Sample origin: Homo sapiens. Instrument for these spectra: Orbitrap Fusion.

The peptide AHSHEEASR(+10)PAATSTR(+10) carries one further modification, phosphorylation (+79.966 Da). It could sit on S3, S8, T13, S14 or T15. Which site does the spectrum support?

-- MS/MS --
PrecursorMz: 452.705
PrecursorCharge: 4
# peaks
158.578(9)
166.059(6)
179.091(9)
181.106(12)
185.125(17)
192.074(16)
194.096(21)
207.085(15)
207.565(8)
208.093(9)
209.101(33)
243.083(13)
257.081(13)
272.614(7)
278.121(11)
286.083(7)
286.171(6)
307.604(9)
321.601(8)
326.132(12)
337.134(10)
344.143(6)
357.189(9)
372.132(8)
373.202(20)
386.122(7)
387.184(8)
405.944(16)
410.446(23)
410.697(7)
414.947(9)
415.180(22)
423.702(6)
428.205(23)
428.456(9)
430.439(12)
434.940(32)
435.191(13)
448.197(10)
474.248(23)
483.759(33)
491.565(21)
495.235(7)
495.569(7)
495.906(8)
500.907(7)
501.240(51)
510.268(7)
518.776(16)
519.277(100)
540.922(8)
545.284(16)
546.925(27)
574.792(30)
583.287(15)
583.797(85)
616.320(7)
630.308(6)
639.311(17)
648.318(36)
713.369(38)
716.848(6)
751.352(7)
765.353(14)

The observation of y10²⁺ at 519.277, y11²⁺ at 583.797 and y12²⁺ at 648.318 is consistent with S3 and inconsistent with S8. S3 accounts for y10²⁺ at 519.277, y11²⁺ at 583.797 and y7 at 713.369, which T13 cannot do. Ion evidence (y10²⁺ at 519.277, y11²⁺ at 583.797 and y7 at 713.369) fits S3, not S14. The site is S3, and the peptide is written AHS(ph)HEEASR(+10)PAATSTR(+10).

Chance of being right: 0.99
Fragment matches:
181.106 → a2
185.125 → y1
208.093 → b4-H3PO4²⁺
209.101 → b2
257.081 → b4²⁺
272.614 → b5-H3PO4²⁺
278.121 → b3-H3PO4
286.171 → y2
321.601 → b5²⁺
337.134 → b6-H3PO4²⁺
357.189 → y7²⁺
373.202 → y3
386.122 → b6²⁺
415.180 → b4-H3PO4
428.205 → parent-H3PO4⁴⁺
428.456 → parent-H3PO4⁴⁺ 13C
434.940 → y15⁴⁺
435.191 → y15⁴⁺ 13C
448.197 → parent-H2O⁴⁺
474.248 → y4
483.759 → y9²⁺
510.268 → y10-H2O²⁺
519.277 → y10²⁺
545.284 → y5
574.792 → y11-H2O²⁺
583.797 → y11²⁺
616.320 → y6
639.311 → y12-H2O²⁺
648.318 → y12²⁺
713.369 → y7
716.848 → y13²⁺
751.352 → y14-H3PO4²⁺